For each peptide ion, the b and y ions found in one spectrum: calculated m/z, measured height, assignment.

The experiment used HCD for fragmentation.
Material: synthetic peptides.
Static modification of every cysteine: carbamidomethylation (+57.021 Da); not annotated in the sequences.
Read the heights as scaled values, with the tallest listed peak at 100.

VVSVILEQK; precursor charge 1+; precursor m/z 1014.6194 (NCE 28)
MZ: 275.171 ab: 19 label: y2; MZ: 286.176 ab: 25 label: b3;
MZ: 385.245 ab: 49 label: b4; MZ: 404.214 ab: 41 label: y3;
MZ: 498.329 ab: 52 label: b5; MZ: 517.298 ab: 100 label: y4;
MZ: 611.413 ab: 31 label: b6; MZ: 630.382 ab: 56 label: y5;
MZ: 729.451 ab: 23 label: y6; MZ: 740.455 ab: 24 label: b7;
MZ: 816.483 ab: 40 label: y7

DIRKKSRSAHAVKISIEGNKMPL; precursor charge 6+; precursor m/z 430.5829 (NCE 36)
MZ: 132.102 ab: 35 label: y1; MZ: 229.155 ab: 100 label: y2;
MZ: 321.208 ab: 3 label: b5^2; MZ: 330.181 ab: 2 label: y6^2;
MZ: 348.209 ab: 3 label: b9^3; MZ: 360.195 ab: 9 label: y3;
MZ: 393.895 ab: 57 label: b10^3; MZ: 417.574 ab: 32 label: b11^3;
MZ: 442.775 ab: 2 label: b7^2; MZ: 450.597 ab: 14 label: b12^3;
MZ: 467.271 ab: 13 label: y13^3; MZ: 488.290 ab: 7 label: y4;
MZ: 493.295 ab: 15 label: b13^3; MZ: 513.314 ab: 4 label: b4;
MZ: 521.809 ab: 5 label: b9^2; MZ: 530.990 ab: 23 label: b14^3;
MZ: 560.001 ab: 25 label: b15^3; MZ: 590.339 ab: 25 label: b10^2;
MZ: 597.695 ab: 8 label: b16^3; MZ: 625.857 ab: 23 label: b11^2;
MZ: 640.709 ab: 4 label: b17^3; MZ: 659.717 ab: 5 label: b18^3;
MZ: 675.392 ab: 43 label: b12^2; MZ: 697.731 ab: 4 label: b19^3;
MZ: 739.439 ab: 17 label: b13^2; MZ: 795.981 ab: 3 label: b14^2

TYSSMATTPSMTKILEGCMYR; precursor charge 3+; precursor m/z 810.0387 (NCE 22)
MZ: 265.118 ab: 24 label: b2; MZ: 352.150 ab: 8 label: b3;
MZ: 439.182 ab: 4 label: b4; MZ: 641.260 ab: 4 label: b6;
MZ: 793.380 ab: 30 label: y13^2; MZ: 843.904 ab: 18 label: y14^2;
MZ: 894.428 ab: 38 label: y15^2; MZ: 929.947 ab: 63 label: y16^2;
MZ: 995.467 ab: 29 label: y17^2; MZ: 1038.983 ab: 28 label: y18^2;
MZ: 1082.499 ab: 100 label: y19^2

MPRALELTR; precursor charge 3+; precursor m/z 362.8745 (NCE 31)
MZ: 175.119 ab: 15 label: y1; MZ: 193.104 ab: 1 label: b3^2;
MZ: 195.129 ab: 1 label: y3^2; MZ: 228.623 ab: 1 label: b4^2;
MZ: 276.167 ab: 8 label: y2; MZ: 385.202 ab: 1 label: b3;
MZ: 389.251 ab: 14 label: y3; MZ: 429.761 ab: 6 label: y7^2;
MZ: 456.239 ab: 1 label: b4; MZ: 478.288 ab: 100 label: y8^2;
MZ: 518.293 ab: 8 label: y4; MZ: 569.323 ab: 3 label: b5;
MZ: 631.377 ab: 4 label: y5; MZ: 698.365 ab: 2 label: b6;
MZ: 702.414 ab: 13 label: y6

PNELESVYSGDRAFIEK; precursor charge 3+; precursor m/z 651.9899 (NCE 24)
MZ: 147.113 ab: 23 label: y1; MZ: 212.103 ab: 68 label: b2;
MZ: 276.155 ab: 13 label: y2; MZ: 341.146 ab: 49 label: b3;
MZ: 382.227 ab: 7 label: y6^2; MZ: 389.239 ab: 4 label: y3;
MZ: 454.230 ab: 22 label: b4; MZ: 511.767 ab: 8 label: y9^2;
MZ: 536.308 ab: 2 label: y4; MZ: 583.272 ab: 14 label: b5;
MZ: 593.299 ab: 24 label: y10^2; MZ: 607.345 ab: 2 label: y5;
MZ: 642.833 ab: 31 label: y11^2; MZ: 670.304 ab: 5 label: b6;
MZ: 674.312 ab: 3 label: b12^2; MZ: 686.349 ab: 63 label: y12^2;
MZ: 709.831 ab: 3 label: b13^2; MZ: 750.870 ab: 100 label: y13^2;
MZ: 769.373 ab: 6 label: b7; MZ: 783.365 ab: 9 label: b14^2;
MZ: 807.412 ab: 79 label: y14^2; MZ: 839.907 ab: 6 label: b15^2;
MZ: 871.933 ab: 100 label: y15^2; MZ: 904.429 ab: 15 label: b16^2;
MZ: 928.955 ab: 96 label: y16^2; MZ: 1022.527 ab: 6 label: y9;
MZ: 1185.590 ab: 7 label: y10; MZ: 1284.658 ab: 2 label: y11;
MZ: 1500.733 ab: 2 label: y13

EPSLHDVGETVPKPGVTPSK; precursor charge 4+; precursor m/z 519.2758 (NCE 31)
MZ: 147.113 ab: 9 label: y1; MZ: 166.102 ab: 2 label: y3^2;
MZ: 234.145 ab: 4 label: y2; MZ: 304.183 ab: 3 label: y9^3;
MZ: 331.198 ab: 21 label: y3; MZ: 343.198 ab: 14 label: y7^2;
MZ: 407.245 ab: 6 label: y8^2; MZ: 432.245 ab: 8 label: y4;
MZ: 455.771 ab: 80 label: y9^2; MZ: 505.306 ab: 13 label: y10^2;
MZ: 549.962 ab: 7 label: y16^3; MZ: 555.830 ab: 18 label: y11^2;
MZ: 587.656 ab: 2 label: y17^3; MZ: 588.335 ab: 6 label: y6;
MZ: 616.667 ab: 9 label: y18^3; MZ: 620.351 ab: 4 label: y12^2;
MZ: 648.862 ab: 18 label: y13^2; MZ: 685.388 ab: 100 label: y7;
MZ: 755.909 ab: 2 label: y15^2; MZ: 813.483 ab: 3 label: y8;
MZ: 824.439 ab: 2 label: y16^2; MZ: 910.536 ab: 34 label: y9

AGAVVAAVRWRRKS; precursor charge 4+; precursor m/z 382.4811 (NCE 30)
MZ: 106.050 ab: 33 label: y1; MZ: 129.066 ab: 22 label: b2;
MZ: 200.103 ab: 4 label: b3; MZ: 377.228 ab: 4 label: y9^3;
MZ: 410.251 ab: 33 label: y10^3; MZ: 443.274 ab: 52 label: y11^3;
MZ: 466.953 ab: 29 label: y12^3; MZ: 485.960 ab: 100 label: y13^3;
MZ: 529.820 ab: 12 label: y8^2; MZ: 565.339 ab: 65 label: y9^2;
MZ: 614.873 ab: 98 label: y10^2; MZ: 664.407 ab: 26 label: y11^2